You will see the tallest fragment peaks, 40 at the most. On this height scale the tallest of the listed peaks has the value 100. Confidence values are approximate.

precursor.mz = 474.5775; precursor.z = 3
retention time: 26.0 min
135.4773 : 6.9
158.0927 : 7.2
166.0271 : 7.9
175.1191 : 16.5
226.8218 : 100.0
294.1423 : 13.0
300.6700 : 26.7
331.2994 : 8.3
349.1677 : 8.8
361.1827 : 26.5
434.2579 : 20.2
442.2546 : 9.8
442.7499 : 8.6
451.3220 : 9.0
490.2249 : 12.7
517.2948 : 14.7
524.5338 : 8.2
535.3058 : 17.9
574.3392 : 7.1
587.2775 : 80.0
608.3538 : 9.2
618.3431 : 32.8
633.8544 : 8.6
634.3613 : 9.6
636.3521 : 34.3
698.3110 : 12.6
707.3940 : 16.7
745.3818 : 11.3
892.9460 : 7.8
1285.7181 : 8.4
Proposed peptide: [TMTpro]-ETTAQPEGER - near certain
Chemical formula: C52[13C]7H97N15[15N]2O23; Mass error: -0.8 ppm; Explained intensity: 58%; Bond coverage: 8 of 9; Precursor neutral mass: 1420.711 Da; Residues the ladder does not order: G8-E9
Peaks accounted for: y1 175.1191 | y3 361.1827 | y4 490.2249 | y5 587.2775 | y5++ 294.1423 | b1 434.2579 | b2 535.3058 | b3 636.3521 | b4 707.3940 | y1-NH3 158.0927 | y6-NH3 698.3110 | y6-H2O++ 349.1677 | b2-H2O 517.2948 | b3-H2O 618.3431 | a3 608.3538

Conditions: Protease: trypsin. The data come from Orbitrap Fusion Lumos.